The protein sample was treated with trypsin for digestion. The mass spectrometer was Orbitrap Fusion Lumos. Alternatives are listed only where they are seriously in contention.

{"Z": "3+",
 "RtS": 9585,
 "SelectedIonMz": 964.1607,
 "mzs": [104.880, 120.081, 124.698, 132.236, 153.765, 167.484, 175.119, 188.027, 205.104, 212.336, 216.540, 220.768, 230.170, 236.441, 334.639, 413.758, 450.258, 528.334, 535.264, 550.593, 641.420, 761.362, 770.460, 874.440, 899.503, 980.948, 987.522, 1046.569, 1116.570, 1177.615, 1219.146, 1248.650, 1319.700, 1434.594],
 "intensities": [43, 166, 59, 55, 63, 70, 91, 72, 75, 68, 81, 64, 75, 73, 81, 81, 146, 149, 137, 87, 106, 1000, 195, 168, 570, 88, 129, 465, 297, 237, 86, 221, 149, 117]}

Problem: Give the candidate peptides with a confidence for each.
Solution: [TMT6plex]-LANLEEFMAANNNLELIPESLC[Carbamidomethyl]R, 0.99

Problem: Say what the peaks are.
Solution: 175.119 -> y1+ | 535.264 -> y4+ | 761.362 -> y6+ | 874.440 -> y7+ | 987.522 -> y8+ | 1116.570 -> y9+ | 528.334 -> b3+ | 641.420 -> b4+ | 770.460 -> b5+ | 899.503 -> b6+ | 1046.569 -> b7+ | 1177.615 -> b8+ | 1248.650 -> b9+ | 120.081 -> F immonium | 230.170 -> tag ion

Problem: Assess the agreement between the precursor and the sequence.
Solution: The m/z calculates to 964.1595, so the error is +1.2 ppm.

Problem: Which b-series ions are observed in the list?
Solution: b3, b4, b5, b6, b7, b8 and b9.